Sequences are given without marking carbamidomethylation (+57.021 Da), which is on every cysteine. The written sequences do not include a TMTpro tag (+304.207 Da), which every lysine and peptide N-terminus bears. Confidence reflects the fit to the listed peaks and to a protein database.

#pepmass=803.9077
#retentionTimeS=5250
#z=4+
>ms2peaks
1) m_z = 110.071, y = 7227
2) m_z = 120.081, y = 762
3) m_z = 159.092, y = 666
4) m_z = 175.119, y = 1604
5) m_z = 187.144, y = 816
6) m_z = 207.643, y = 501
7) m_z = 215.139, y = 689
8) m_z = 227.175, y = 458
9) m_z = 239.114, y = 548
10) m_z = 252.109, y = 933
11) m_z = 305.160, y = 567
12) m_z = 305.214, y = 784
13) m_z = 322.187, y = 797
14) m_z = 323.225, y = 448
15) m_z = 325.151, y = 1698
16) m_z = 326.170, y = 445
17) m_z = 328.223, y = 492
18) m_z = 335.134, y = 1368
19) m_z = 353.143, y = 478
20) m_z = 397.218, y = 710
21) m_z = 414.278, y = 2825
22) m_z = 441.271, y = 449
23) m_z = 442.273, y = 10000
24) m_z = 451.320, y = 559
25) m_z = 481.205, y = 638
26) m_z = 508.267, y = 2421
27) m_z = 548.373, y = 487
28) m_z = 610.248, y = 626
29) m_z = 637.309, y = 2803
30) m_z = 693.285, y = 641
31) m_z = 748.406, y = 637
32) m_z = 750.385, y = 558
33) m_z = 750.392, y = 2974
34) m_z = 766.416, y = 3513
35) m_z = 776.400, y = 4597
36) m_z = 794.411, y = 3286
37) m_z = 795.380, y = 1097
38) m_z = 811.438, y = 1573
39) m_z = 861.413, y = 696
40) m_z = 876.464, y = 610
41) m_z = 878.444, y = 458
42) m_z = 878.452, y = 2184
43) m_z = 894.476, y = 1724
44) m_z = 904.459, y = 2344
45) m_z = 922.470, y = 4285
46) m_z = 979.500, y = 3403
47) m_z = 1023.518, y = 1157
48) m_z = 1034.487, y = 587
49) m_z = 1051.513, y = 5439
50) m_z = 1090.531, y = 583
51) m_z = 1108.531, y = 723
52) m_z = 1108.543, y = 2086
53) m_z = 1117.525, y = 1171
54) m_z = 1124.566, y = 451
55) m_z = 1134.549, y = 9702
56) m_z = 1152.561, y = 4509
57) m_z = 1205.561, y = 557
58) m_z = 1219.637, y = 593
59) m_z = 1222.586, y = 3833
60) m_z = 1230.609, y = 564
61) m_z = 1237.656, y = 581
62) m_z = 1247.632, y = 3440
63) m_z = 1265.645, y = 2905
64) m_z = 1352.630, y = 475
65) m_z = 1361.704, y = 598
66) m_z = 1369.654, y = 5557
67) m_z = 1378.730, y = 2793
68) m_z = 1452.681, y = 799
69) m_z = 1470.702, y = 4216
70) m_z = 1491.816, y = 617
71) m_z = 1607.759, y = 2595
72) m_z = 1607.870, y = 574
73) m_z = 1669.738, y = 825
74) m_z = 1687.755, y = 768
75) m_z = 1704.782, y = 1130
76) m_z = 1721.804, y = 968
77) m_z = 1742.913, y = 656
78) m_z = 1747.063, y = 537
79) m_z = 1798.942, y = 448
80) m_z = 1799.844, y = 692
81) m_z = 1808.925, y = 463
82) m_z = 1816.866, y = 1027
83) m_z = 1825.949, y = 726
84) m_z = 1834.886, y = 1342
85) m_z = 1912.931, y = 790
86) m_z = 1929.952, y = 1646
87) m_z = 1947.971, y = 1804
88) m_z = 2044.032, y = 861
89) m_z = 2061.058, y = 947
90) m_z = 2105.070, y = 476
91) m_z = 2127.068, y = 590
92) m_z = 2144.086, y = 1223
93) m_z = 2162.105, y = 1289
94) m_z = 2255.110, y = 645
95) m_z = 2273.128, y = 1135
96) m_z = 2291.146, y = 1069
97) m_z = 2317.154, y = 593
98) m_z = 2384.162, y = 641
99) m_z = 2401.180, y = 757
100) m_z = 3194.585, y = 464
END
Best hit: HPN(-17.03)GTQETILLNHTFNETQIEWFR
Match confidence: 0.60
Alternatives: HPNGTQ(-17.03)ETILLNHTFNETQIEWFR (0.10)
Neutral mass: 3211.602 Da
Peak assignments under the best match: 110.07 is imm. H | 120.08 is imm. F | 159.09 is imm. W | 175.12 is y1+ | 187.14 is internal TI-CO | 215.14 is internal TI | 227.18 is internal IL | 239.11 is internal HT | 252.11 is internal NH | 305.16 is y2-NH3+ | 305.21 is whole tag | 322.19 is y2+ | 328.22 is internal TIL | 353.14 is internal PN(-17.03)GT | 414.28 is a1+ | 442.27 is b1+ | 481.21 is internal PN(-17.03)GTQ | 508.27 is y3+ | 610.25 is internal PN(-17.03)GTQE | 637.31 is y4+ | 750.39 is y5+ | 766.42 is a5+ | 776.40 is b5-H2O+ | 794.41 is b5+ | 795.38 is y12-H2O++ | 861.41 is y13++ | 878.45 is y6+ | 894.48 is a6+ | 904.46 is b6-H2O+ | 922.47 is b6+ | 979.50 is y7+ | 1023.52 is a7+ | 1034.49 is b7-NH3+ | 1051.51 is b7+ | 1090.53 is y8-H2O+ | 1108.54 is y8+ | 1124.57 is a8+ | 1134.55 is b8-H2O+ | 1152.56 is b8+ | 1205.56 is y9-NH3+ | 1222.59 is y9+ | 1237.66 is a9+ | 1247.63 is b9-H2O+ | 1265.65 is b9+ | 1352.63 is y10-NH3+ | 1361.70 is b10-NH3+ | 1369.65 is y10+ | 1378.73 is b10+ | 1452.68 is y11-H2O+ | 1470.70 is y11+ | 1491.82 is b11+ | 1607.76 is y12+ | 1704.78 is y13-NH3+ | 1721.80 is y13+ | 1742.91 is b13+ | 1816.87 is y14-H2O+ | 1825.95 is b14-H2O+ | 1834.89 is y14+ | 1929.95 is y15-H2O+ | 1947.97 is y15+ | 2044.03 is y16-NH3+ | 2061.06 is y16+ | 2105.07 is b16+ | 2144.09 is y17-H2O+ | 2162.11 is y17+ | 2273.13 is y18-H2O+ | 2291.15 is y18+ | 2317.15 is b18-H2O+ | 2401.18 is y19-H2O+

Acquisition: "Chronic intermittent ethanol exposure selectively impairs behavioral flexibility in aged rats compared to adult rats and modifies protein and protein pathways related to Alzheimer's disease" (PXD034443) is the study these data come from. The sample was taken from Rattus norvegicus. Conditions of this sample: material: hippocampus; time: young adult (8 weeks old at start); tmt mix: ethanol gavage and water gavage rats; fraction: 1. The sample was digested using trypsin. The mass spectrometer used for acquisition was Q Exactive HF.